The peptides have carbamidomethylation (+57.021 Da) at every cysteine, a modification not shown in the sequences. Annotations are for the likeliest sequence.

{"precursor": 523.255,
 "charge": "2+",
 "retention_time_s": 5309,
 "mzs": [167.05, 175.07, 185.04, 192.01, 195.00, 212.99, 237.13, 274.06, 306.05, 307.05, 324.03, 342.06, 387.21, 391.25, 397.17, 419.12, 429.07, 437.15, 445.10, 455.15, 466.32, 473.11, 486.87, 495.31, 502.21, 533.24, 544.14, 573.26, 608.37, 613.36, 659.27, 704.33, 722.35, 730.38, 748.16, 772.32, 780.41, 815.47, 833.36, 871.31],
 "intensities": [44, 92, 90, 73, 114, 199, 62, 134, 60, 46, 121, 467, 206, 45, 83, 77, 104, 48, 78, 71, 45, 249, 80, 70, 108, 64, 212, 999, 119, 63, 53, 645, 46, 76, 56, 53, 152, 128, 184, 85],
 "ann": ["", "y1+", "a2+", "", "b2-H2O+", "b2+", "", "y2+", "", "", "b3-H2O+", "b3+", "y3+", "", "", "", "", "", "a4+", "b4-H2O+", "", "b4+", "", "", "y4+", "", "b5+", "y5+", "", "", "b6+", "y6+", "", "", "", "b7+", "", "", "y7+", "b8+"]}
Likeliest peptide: DPEMADIVR, 99%
Modified residues: none; Molecular formula: C43H72N12O16S; Monoisotopic mass: 1044.4910 Da; Explained intensity: 73%; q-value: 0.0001; Protein: serine--tRNA ligase (CGC20_30630, A0A3S5H6H8); Location: 10-18; Organism: Leishmania donovani; Neutral mass: 1044.495 Da

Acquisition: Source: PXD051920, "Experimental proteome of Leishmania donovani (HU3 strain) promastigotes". The biological source of the sample is Leishmania donovani. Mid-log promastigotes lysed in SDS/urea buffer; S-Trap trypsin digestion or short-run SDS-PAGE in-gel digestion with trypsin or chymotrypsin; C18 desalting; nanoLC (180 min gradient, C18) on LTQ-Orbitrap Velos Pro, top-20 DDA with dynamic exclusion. Sample details: strain: HU3; material: promastigote cells; time: mid-logarithmic growth phase; medium: RPMI with 10% fetal bovine serum and hemin. The digesting enzyme was trypsin. The mass spectrometer was LTQ Orbitrap Velos. Fragment tolerance: 0.5 m/z.